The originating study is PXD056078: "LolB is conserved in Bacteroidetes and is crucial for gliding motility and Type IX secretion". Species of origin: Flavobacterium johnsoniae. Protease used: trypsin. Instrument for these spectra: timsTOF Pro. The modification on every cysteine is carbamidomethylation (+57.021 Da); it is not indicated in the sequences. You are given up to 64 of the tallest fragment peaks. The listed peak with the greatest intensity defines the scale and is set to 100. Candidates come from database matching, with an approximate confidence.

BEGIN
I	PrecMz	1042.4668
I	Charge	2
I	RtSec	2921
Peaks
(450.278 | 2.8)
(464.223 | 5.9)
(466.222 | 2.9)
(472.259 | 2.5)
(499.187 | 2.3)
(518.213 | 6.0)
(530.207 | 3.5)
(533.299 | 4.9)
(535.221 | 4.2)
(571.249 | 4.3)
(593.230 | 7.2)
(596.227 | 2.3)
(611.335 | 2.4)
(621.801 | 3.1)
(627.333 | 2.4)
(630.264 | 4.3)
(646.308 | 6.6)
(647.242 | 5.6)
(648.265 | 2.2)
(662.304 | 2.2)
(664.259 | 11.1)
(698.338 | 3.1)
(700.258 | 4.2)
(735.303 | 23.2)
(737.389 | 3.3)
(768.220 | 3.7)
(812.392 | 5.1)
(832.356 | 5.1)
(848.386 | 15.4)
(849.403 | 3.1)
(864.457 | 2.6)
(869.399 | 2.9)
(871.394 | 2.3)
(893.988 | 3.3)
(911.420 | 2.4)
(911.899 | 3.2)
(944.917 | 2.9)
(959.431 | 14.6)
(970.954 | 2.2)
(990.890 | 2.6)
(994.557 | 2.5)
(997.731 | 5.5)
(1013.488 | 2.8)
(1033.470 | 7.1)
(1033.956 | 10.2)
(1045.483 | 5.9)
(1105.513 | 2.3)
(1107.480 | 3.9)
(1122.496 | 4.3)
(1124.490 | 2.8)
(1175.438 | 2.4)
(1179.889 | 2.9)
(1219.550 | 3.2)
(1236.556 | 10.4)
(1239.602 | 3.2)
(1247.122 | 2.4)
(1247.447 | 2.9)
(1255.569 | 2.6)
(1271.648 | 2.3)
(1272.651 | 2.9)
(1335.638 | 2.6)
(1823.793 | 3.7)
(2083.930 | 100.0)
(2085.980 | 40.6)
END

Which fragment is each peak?
mz,ion
698.338,y6
812.392,y7
959.431,y8
1122.496,y9
1236.556,y10
911.899,y16^2
593.230,b5
664.259,b6
735.303,b7
848.386,b8
1219.550,y10-NH3
647.242,b6-NH3
1107.480,b10-H2O
1033.470,parent-H2O^2
1033.956,parent-NH3^2
2083.930,parent

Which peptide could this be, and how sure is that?
NFSDEAAINYFNSFTDTK, 99%

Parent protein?
Transcriptional regulator, XRE family (Fjoh_2048, A5FI88), residues 69 to 86.

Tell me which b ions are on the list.
b5, b6, b7 and b8.